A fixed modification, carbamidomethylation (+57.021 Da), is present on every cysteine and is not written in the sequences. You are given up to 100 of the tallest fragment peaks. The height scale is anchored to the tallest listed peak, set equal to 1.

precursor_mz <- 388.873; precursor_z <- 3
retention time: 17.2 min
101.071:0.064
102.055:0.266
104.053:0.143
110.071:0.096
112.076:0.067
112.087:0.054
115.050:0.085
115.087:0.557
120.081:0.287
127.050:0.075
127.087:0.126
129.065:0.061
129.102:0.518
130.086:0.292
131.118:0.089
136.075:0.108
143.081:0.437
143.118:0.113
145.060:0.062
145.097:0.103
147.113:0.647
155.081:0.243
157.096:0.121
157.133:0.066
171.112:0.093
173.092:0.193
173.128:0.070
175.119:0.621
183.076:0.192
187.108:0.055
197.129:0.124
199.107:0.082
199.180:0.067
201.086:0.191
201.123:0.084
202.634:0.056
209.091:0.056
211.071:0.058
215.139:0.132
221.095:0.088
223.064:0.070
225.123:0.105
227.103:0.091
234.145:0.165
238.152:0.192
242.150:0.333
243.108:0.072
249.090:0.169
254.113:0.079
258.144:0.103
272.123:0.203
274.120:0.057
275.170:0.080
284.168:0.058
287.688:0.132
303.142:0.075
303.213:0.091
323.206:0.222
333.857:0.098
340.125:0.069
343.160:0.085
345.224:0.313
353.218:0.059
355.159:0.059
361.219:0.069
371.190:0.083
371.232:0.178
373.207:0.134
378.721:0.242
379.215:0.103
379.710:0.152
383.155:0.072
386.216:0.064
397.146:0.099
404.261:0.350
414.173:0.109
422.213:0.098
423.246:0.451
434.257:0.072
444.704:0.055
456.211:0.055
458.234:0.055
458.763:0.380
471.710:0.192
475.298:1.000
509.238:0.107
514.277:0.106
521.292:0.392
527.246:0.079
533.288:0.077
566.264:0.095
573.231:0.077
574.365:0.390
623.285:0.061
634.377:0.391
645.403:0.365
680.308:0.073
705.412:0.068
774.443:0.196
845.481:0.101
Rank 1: M[Oxidation]TAAEAVATKR
Reliability: 99%
Close rivals: none in contention
Modified residues: oxidation on M1
Molecular formula: C47H85N15O17S
Monoisotopic mass: 1163.5969 Da
Explained intensity: 40%
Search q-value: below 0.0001
Measured neutral mass: 1163.597 Da
Ions assigned: 102.06 (immonium E), 104.05 (immonium M), 112.09 (immonium R-NH3), 175.12 (y1), 202.63 (y3²⁺), 221.10 (a2), 238.15 (y4²⁺), 242.15 (internal-AVA), 249.09 (b2), 254.11 (internal-AAE-H2O), 272.12 (internal-AAE), 287.69 (y5²⁺), 303.21 (y2), 323.21 (y6²⁺), 343.16 (internal-AAEA), 371.19 (internal-AEAV), 378.72 (y7-H2O²⁺), 379.22 (y7-NH3²⁺), 404.26 (y3), 423.25 (y8²⁺), 456.21 (b5-CH4SO), 458.76 (y9²⁺), 475.30 (y4), 527.25 (b6-CH4SO), 573.23 (b6-H2O), 574.37 (y5), 645.40 (y6), 774.44 (y7), 845.48 (y8)

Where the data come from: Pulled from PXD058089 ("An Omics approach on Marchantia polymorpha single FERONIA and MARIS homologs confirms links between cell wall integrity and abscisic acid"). Sample source (organism): Marchantia polymorpha. Sample details: run type: fraction series; material: thallus with rhizoids; pooled conditions: Tak-1, Tak-2, Mpfer-1, Mpmri-1; extract: strong cation exchange fractionation; fraction: SCX fraction 8. Digestion protease: trypsin. The fragmentation method was HCD, and the measurements were made on Q Exactive Plus.